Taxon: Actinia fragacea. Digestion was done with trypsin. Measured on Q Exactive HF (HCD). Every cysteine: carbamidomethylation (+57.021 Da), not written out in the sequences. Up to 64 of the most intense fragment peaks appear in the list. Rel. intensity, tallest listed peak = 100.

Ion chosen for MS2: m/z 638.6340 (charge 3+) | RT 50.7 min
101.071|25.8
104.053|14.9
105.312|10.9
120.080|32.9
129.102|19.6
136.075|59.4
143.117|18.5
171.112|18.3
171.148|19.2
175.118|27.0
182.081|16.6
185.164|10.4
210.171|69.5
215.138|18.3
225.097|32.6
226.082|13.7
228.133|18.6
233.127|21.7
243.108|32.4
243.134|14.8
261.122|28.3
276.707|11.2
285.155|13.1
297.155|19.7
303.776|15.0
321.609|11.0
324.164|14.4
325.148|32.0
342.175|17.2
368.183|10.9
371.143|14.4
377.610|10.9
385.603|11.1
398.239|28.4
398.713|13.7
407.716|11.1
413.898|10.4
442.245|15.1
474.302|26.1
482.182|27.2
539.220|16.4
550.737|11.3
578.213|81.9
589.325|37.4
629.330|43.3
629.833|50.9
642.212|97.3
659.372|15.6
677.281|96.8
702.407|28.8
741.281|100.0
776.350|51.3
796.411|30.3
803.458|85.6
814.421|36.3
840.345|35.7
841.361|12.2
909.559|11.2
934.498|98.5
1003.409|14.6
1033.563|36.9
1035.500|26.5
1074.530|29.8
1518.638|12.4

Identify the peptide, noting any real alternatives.
#1 IGVQITDSPYVVCCM[Oxidation]R [almost certain]

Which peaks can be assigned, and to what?
175.118 -> y(1) | 482.182 -> y(3) | 642.212 -> y(4) | 321.609 -> y(4)(2+) | 741.281 -> y(5) | 371.143 -> y(5)(2+) | 840.345 -> y(6) | 1003.409 -> y(7) | 550.737 -> y(8)(2+) | 171.112 -> b(2) | 398.239 -> b(4) | 814.421 -> b(8) | 1074.530 -> b(10) | 578.213 -> y(4)-CH4SO | 677.281 -> y(5)-CH4SO | 776.350 -> y(6)-CH4SO | 796.411 -> b(8)-H2O | 143.117 -> a(2) | 285.155 -> internal GVQ | 101.071 -> Imm-Q | 104.053 -> Imm-M | 136.075 -> Imm-Y

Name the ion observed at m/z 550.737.
m/z 550.737: y(8)(2+), the last 8 residues (PYVVCCMR), charge 2+.